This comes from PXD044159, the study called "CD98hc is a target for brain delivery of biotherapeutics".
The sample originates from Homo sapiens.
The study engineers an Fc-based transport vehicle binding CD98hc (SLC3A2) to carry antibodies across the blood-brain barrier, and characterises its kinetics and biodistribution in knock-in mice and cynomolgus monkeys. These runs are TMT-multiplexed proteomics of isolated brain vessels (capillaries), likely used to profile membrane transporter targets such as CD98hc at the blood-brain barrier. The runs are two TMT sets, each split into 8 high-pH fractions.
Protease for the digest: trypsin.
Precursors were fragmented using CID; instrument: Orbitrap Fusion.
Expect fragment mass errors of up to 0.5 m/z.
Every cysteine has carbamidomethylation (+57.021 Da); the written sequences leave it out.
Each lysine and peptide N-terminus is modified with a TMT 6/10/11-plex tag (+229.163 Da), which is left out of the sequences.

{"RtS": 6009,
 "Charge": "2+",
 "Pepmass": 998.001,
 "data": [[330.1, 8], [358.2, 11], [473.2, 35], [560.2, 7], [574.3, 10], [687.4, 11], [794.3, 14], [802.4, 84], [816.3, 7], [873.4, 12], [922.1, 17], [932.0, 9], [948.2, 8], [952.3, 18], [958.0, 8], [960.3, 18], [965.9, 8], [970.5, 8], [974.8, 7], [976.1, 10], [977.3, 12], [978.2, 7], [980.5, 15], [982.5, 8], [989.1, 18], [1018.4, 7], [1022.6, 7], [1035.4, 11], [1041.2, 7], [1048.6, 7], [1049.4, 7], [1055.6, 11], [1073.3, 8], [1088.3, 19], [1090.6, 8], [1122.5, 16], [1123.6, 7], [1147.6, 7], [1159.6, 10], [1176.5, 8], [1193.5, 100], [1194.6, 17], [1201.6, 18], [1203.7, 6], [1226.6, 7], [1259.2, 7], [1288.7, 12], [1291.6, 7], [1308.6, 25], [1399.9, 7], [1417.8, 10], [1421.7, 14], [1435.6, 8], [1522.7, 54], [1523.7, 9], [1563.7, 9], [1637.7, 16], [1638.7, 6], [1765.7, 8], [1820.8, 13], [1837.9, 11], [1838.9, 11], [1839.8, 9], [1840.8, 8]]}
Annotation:
560.2: y4
794.3: y6 +SF
1035.4: y8 +LQ
1122.5: y9 +S
1193.5: y10 +A
1308.6: y11 +D
1421.7: y12 +L
1522.7: y13 +T
1637.7: y14 +D
358.2: b1 +Q
473.2: b2 +D
574.3: b3 +T
687.4: b4 +L
802.4: b5 +D
873.4: b6 +A
960.3: b7 +S
1201.6: b9 +LQ
1288.7: b10 +S
1435.6: b11 +F
1563.7: b12 +Q
1820.8: b14 +QE
1018.4: y8-17
1176.5: y10-17
1291.6: y11-17
330.1: a1
989.1: precursor-18^2
1123.6: y9 iso1
1194.6: y10 iso1
1523.7: y13 iso1
1638.7: y14 iso1
What it could be: {"QDTLDASLQSFQQER": "high, 99%"}
Elemental formula: C81[13C]4H136N23[15N]O31 | Cleavages seen: 12 of 14 | From protein: Spectrin alpha chain, erythrocytic 1 (SPTA1, P02549) | Position in protein: 1970-1984 | Taxon: Homo sapiens | Observed mass: 1993.987 Da